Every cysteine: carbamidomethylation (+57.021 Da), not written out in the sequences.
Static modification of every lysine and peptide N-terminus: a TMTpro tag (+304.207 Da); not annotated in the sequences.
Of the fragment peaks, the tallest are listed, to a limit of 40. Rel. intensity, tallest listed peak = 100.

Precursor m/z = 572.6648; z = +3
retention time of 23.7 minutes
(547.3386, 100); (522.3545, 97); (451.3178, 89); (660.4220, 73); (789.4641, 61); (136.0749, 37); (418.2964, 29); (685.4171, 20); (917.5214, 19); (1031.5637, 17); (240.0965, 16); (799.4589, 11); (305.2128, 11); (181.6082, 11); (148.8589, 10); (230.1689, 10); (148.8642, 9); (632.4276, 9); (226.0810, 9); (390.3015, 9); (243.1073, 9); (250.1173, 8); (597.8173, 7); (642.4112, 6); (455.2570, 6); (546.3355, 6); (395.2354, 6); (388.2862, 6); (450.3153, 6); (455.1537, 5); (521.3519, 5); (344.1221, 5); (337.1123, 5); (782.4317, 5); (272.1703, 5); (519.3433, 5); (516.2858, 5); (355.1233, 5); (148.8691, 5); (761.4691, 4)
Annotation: 136.0749 = immonium Y, 243.1073 = internal-QN, 305.2128 = whole tag, 390.3015 = a1, 418.2964 = b1, 451.3178 = y1, 519.3433 = a2, 522.3545 = y2, 547.3386 = b2, 632.4276 = a3, 642.4112 = b3-18, 660.4220 = b3, 685.4171 = y3, 761.4691 = a4, 782.4317 = y4-17, 789.4641 = b4, 799.4589 = y4, 917.5214 = b5, 1031.5637 = b6
Possible peptides:
- IEIEQNYAK 99%
Elemental formula: C65[13C]14H128N14[15N]4O23; Explained intensity: 80%; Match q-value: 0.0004; Observed mass: 1714.973 Da

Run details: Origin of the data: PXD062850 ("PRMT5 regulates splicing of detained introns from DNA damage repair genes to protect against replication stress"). The sample comes from Homo sapiens. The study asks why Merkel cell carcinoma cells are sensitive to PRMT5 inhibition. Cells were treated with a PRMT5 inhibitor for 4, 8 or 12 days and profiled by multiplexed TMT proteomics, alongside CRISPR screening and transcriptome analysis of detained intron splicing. Urea lysis, reduction and alkylation, chloroform-methanol precipitation, LysC/trypsin digestion, TMT labelling, basic pH reversed-phase fractionation (96 concatenated to 24, 12 analysed), LC-MS/MS on Orbitrap Eclipse. Sample conditions: material: Merkel cell carcinoma cells. The proteins underwent trypsin digestion. Instrument: Orbitrap Eclipse (fragmentation by HCD).